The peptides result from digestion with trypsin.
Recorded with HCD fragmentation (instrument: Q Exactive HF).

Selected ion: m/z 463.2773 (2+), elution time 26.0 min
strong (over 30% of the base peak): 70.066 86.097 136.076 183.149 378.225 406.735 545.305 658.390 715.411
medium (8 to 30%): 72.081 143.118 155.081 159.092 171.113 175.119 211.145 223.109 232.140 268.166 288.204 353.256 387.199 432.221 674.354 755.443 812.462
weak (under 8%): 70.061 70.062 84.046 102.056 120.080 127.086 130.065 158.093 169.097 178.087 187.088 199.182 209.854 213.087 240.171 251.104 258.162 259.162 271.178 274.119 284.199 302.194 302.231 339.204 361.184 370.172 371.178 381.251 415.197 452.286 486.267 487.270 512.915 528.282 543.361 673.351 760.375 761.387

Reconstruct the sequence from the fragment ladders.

Taking the precursor at m/z 463.2773 with its charge of 2+, we get a neutral mass of 924.540 Da.

y series, C-terminal residue first, counted from water plus a proton (19.018):
y1 175.119: +156.101 = R
y2 232.140: +57.021 = G
y3 361.184: +129.044 = E
y4 432.221: +71.037 = A
y5 545.305: +113.084 = L/I
y6 658.390: +113.085 = L/I
y7 715.411: +57.021 = G
y8 812.462: +97.051 = P
MH+ - last y ion: 113.09 = L/I

Reading the b ions from the N-terminus, with a proton (1.007) as the start:
b2 211.145: +210.138 = a gap that fits L/I + P (order open)
b3 268.166: +57.021 = G
b4 381.251: +113.085 = L/I

The assignment is LPGIIAEGR, and calculation gives its mass as 924.539 Da. The steps do not tell L from I, so the letters chosen there are not shown by the ladders.

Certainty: 0.99
Peaks accounted for:
imm. P: 70.066
imm. E-H2O: 84.046
imm. L/I: 86.097
imm. E: 102.056
internal PG-CO: 127.086
internal GI-CO: 143.118
internal PG: 155.081
y1-NH3+: 158.093
internal GI: 171.113
y1+: 175.119
a2+: 183.149
b2+: 211.145
y2+: 232.140
a3+: 240.171
b3+: 268.166
internal GII: 284.199
a4+: 353.256
y3+: 361.184
b4+: 381.251
y8++: 406.735
y4-NH3+: 415.197
y4+: 432.221
internal PGIIA: 452.286
y5-NH3+: 528.282
y5+: 545.305
y6+: 658.390
y7+: 715.411
y8+: 812.462